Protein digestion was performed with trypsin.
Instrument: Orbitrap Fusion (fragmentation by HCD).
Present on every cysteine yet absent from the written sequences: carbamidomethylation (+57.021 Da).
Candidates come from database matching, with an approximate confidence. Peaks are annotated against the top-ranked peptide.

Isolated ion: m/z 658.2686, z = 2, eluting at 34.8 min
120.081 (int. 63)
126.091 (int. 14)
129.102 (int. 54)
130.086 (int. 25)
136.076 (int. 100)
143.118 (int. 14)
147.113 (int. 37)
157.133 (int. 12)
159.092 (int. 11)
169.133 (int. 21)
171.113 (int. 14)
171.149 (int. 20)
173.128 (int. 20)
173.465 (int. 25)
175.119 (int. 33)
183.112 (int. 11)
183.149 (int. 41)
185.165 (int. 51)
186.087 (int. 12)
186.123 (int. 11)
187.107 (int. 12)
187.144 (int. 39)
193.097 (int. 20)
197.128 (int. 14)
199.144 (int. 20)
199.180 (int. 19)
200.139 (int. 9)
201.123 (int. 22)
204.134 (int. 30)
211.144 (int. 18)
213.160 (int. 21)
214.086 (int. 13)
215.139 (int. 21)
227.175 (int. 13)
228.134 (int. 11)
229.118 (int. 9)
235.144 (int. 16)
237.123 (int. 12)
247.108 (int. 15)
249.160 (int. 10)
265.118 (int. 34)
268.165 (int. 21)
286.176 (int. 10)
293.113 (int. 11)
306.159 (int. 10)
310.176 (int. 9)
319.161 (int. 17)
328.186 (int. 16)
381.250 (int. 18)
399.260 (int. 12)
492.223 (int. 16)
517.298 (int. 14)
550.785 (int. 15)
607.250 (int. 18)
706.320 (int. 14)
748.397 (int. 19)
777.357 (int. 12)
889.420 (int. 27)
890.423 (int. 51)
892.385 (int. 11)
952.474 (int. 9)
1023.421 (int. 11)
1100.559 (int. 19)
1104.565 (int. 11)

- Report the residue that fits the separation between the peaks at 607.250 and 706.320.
  The two peaks differ by 99.070; this matches valine (V), residue mass 99.068.

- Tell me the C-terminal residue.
  R = arginine.

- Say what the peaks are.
  136.076 -> immonium Y, 175.119 -> y1, 265.118 -> a2, 293.113 -> b2, 306.159 -> y2, 492.223 -> y4, 607.250 -> y5, 706.320 -> y6, 777.357 -> y7, 892.385 -> y8, 1023.421 -> y9

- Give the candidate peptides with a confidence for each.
  EYMDAVDGEMR
Confidence: 0.99

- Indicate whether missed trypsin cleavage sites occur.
  Count: 0.

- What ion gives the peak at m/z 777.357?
  The peak at m/z 777.357 belongs to y7, i.e. the last 7 residues (AVDGEMR), charge 1+.

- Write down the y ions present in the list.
  y1, y2, y4, y5, y6, y7, y8 and y9.